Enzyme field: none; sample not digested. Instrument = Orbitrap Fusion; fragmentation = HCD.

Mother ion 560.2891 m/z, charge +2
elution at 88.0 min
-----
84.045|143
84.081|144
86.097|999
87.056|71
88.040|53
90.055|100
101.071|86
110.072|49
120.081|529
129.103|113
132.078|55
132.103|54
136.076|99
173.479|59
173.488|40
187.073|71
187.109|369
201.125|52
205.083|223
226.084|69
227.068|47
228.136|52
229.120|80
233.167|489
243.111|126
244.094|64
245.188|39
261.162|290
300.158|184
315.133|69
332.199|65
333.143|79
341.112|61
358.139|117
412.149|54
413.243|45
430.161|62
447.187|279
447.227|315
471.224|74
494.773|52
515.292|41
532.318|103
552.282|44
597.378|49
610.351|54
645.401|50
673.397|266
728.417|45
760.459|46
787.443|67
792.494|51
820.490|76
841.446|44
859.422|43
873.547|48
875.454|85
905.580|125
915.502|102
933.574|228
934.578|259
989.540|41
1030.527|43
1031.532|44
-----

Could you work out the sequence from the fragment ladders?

The precursor m/z of 560.2891 at charge 2+ translates to a neutral mass of 1118.564 Da.

Reading the y ions from the C-terminus, with water plus a proton (19.018) as the start:
y1 90.055: +71.037 = A
y2 205.083: +115.028 = D
y3 333.143: +128.060 = Q
y4 447.187: +114.044 = N
y? 859.422: +412.235 = an unassigned stretch
MH+ exceeds the last y ion by 260.15, corresponding to a mass that would fit F + L/I

b-ion series, N-terminus onward, starting at 1.007 (a proton):
b2 261.162: +260.155 = a mass that would fit F + L/I
b3 332.199: +71.037 = A
b4 447.227: +115.028 = D
b6 673.397: +226.170 = possibly L/I + L/I
b7 787.443: +114.046 = N
b8 915.502: +128.059 = Q
b9 1030.527: +115.025 = D
From the final b ion to the full peptide (MH+, water subtracted): 71.03 = A

The steps fix <260.155>AD<226.170>NQDA, where a mass stands for residues that they leave open.

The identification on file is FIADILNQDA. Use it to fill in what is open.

- FI: calculated 260.152, observed 260.155
- IL: calculated 226.168, observed 226.170
The peptide's calculated mass is 1118.561 Da.

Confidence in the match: confident
Explained peaks: 84.045 is Q-NH3 immonium; 86.097 is L/I immonium; 87.056 is N immonium; 88.040 is D immonium; 90.055 is y1; 101.071 is Q immonium; 120.081 is F immonium; 187.073 is y2-H2O; 201.125 is int(DI-CO); 205.083 is y2; 228.136 is int(LN); 229.120 is int(DI); 233.167 is a2; 243.111 is int(NQ); 244.094 is int(QD); 261.162 is b2; 300.158 is int(IAD); 315.133 is y3-H2O; 332.199 is b3; 333.143 is y3; 358.139 is int(NQD); 413.243 is int(IADI); 430.161 is y4-NH3; 447.187 is y4; 447.227 is b4; 471.224 is int(LNQD); 645.401 is a6; 673.397 is b6; 787.443 is b7; 859.422 is y8; 915.502 is b8; 1030.527 is b9; 1031.532 is b9 isotope